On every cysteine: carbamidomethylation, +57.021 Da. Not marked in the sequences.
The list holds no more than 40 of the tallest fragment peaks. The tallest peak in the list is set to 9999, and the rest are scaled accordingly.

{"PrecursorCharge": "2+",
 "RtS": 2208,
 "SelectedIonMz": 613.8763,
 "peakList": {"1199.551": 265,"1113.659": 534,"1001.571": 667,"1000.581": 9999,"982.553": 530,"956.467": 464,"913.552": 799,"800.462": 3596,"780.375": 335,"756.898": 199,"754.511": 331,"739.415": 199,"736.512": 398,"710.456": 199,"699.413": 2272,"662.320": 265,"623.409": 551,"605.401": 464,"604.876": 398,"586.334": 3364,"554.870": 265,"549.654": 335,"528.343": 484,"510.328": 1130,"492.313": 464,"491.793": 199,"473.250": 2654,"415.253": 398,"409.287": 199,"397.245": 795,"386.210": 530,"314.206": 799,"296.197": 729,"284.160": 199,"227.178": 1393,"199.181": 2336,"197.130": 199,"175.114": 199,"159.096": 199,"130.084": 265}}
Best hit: IISLTILSPNR (confidence 0.70); or IISITILSPNR (confidence 0.25)
Leucine and isoleucine cannot be told apart here.
Neutral mass: 1225.738 Da
Matched peaks (best match):
y3	386.21
y4	473.25
y5	586.33
y6	699.41
y7	800.46
y8	913.55
y9	1000.58
y10	1113.66
b2	227.18
b3	314.21
b5	528.34
b7	754.51
y9-H2O	982.55
y9-H2O++	491.79
b3-H2O	296.20
b4-H2O	409.29
b5-H2O	510.33
b6-H2O	623.41
a2	199.18
precursor-H2O++	604.88

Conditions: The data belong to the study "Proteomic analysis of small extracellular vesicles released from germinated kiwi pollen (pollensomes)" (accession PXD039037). The sample was taken from Actinidia chinensis. Sample conditions: material: extracellular vesicles from pollen; treatment: germinated pollen; medium: germination medium (10% sucrose, boric acid, calcium nitrate). Cleavage enzyme: trypsin. The mass spectrometer used for acquisition was TripleTOF 6600.